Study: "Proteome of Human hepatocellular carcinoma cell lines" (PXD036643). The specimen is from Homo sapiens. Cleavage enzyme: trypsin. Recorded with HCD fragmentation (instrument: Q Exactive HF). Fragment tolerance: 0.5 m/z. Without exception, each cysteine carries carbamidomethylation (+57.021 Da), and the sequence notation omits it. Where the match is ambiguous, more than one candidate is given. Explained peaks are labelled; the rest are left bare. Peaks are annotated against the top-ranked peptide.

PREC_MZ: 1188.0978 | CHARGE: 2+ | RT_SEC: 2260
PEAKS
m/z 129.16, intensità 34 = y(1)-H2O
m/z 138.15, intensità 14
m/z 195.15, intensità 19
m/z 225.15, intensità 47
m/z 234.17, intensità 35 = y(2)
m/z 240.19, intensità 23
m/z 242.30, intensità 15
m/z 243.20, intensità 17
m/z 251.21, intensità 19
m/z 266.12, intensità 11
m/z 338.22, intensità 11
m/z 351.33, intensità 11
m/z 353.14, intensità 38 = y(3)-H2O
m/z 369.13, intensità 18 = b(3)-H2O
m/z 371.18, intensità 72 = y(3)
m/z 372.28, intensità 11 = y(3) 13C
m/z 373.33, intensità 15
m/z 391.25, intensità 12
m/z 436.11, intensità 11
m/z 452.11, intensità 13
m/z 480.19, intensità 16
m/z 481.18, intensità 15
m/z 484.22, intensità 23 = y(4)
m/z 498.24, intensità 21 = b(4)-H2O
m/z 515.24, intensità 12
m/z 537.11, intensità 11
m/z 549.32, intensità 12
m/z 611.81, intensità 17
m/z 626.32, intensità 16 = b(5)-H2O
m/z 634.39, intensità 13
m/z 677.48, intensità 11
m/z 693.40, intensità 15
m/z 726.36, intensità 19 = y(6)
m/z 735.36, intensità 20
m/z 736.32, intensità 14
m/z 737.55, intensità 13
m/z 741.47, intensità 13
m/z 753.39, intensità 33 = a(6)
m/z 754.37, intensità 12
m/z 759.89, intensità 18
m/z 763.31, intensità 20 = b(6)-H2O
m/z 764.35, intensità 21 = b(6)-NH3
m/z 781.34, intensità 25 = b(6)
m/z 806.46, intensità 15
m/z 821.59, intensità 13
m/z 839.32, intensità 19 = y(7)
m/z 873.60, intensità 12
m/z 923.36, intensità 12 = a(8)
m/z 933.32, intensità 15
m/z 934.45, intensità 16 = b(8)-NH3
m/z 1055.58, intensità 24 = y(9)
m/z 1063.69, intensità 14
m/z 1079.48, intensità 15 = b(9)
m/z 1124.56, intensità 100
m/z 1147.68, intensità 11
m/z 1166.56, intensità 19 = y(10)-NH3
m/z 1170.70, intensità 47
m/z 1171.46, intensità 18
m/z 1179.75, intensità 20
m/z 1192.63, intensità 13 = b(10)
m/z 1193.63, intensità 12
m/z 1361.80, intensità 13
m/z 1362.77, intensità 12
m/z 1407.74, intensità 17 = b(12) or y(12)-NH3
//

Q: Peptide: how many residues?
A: Its length is 20 residues.

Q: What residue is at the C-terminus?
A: Lysine (K).

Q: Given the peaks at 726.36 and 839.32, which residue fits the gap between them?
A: Peak-to-peak difference 112.96; matches leucine or isoleucine (L/I), residue mass 113.08.

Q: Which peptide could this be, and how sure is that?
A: EEKEQHGLQLQSEINQLHSK (high, 99%)

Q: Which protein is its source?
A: Early endosome antigen 1 (EEA1, Q15075), residues 403 to 422.

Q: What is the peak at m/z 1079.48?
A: m/z 1079.48 is labelled b(9), which refers to the first 9 residues (EEKEQHGLQ), charge 1+.